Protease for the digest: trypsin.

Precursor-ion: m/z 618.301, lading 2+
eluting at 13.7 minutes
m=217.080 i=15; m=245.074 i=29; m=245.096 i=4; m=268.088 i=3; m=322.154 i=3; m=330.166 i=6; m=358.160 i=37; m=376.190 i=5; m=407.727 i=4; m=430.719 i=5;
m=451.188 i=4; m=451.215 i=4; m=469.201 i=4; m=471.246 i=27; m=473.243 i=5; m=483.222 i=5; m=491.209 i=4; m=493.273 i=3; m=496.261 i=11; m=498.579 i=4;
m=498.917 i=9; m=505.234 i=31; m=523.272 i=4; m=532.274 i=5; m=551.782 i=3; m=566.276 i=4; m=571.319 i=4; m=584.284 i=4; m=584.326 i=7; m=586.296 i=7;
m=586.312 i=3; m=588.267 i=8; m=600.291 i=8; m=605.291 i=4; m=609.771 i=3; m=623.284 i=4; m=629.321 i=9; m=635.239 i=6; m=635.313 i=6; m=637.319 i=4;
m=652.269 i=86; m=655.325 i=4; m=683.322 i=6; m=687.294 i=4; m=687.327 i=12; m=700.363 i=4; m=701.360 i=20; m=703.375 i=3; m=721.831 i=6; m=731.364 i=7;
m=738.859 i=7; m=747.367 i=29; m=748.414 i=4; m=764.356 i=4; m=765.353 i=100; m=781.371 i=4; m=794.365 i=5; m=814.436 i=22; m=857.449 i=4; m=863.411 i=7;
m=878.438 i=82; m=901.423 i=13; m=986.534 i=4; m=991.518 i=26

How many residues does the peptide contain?
Length: 10 residues.

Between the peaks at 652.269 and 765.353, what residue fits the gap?
The residue matching the gap of 113.084 is leucine or isoleucine (L/I), residue mass 113.084.

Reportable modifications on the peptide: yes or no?
Yes. The peptide carries the following: oxidation on M6.

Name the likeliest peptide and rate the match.
DEILLM(+15.99)ENSR (high)

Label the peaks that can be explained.
217.08  a2
245.07  b2
330.17  a3
358.16  b3
376.19  y3
430.72  y7-H2O²⁺
471.25  b4
496.26  y8²⁺
505.23  y4
551.78  y9-H2O²⁺
584.33  b5
586.30  p-CH4SO²⁺
588.27  y5-CH4SO
635.24  y5-NH3
652.27  y5
731.36  b6
765.35  y6
814.44  y7-CH4SO
878.44  y7
991.52  y8

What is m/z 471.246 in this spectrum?
At m/z 471.246: b4, corresponding to the first 4 residues (DEIL), charge 1+.

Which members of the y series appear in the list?
y3, y4, y5, y6, y7 and y8.

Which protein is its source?
Ribonucleoside-diphosphate reductase small chain 2 (RNR4, P49723), residues 24 to 33.